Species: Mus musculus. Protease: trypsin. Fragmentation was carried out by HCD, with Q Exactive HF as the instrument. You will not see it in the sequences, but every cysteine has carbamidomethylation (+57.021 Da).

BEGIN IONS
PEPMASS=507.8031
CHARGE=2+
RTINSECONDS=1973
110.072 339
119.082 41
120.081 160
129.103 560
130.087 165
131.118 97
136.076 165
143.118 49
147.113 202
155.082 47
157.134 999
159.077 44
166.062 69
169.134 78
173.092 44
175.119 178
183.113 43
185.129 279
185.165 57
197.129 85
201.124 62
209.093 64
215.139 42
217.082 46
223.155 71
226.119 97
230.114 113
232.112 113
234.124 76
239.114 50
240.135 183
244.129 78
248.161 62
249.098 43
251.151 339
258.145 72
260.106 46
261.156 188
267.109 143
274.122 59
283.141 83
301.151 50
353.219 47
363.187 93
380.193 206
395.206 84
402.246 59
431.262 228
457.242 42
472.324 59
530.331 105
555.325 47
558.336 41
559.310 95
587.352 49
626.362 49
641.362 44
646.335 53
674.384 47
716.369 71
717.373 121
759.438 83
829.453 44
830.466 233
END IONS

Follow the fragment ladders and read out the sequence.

The precursor m/z of 507.8031 at charge 2+ translates to a neutral mass of 1013.592 Da.

The y ladder begins at 19.018 (water plus a proton) and is read from the C-terminus:
y1 147.113: +128.095 = K
y2 261.156: +114.043 = N
y4 431.262: +170.106 = a gap that could be A + V, or G + L/I
y5 530.331: +99.069 = V
y7 759.438: +229.107 = a gap that could be Q + T
y8 830.466: +71.028 = A
Gap from the last y ion to MH+: 184.13 = a gap that could be A + L/I

Here is the b series, read from the N-terminus and starting from a proton (1.007):
b2 185.129: +184.122 = a gap that could be A + L/I
b 641.362: +456.233 = residues not identified by this step
What is left from the last b ion to MH+ less water: 355.23 = residues not identified by this step

Given the precursor mass, the b ion at 641.362 and the y ion at 431.262 break bonds that are 57.02 apart: G
Given the precursor mass, the b ion at 641.362 and the y ion at 261.156 break bonds that are 113.09 apart: L/I

These steps get as far as (184.122 Da)A(229.107 Da)VGLNK, leaving the gaps open. Mass does not tell L from I, so L stands for either.

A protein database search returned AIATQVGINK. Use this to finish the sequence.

AI weighs 184.121, for the gap of 184.122.
TQ weighs 229.106, for the gap of 229.107.
Calculated mass 1013.587 Da; observed 1013.592 Da.

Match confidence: high
Fragment annotation: a(2) 157.134, y(1)-H2O 129.103, b(2) 185.129, y(8) 830.466, y(4) 431.262, y(1) 147.113, y(2) 261.156, y(1)-NH3 130.087, y(5) 530.331, y(7) 759.438, internal ATQ-H2O 283.141, y(2)-NH3 244.129, internal ATQ 301.151, b(7) 641.362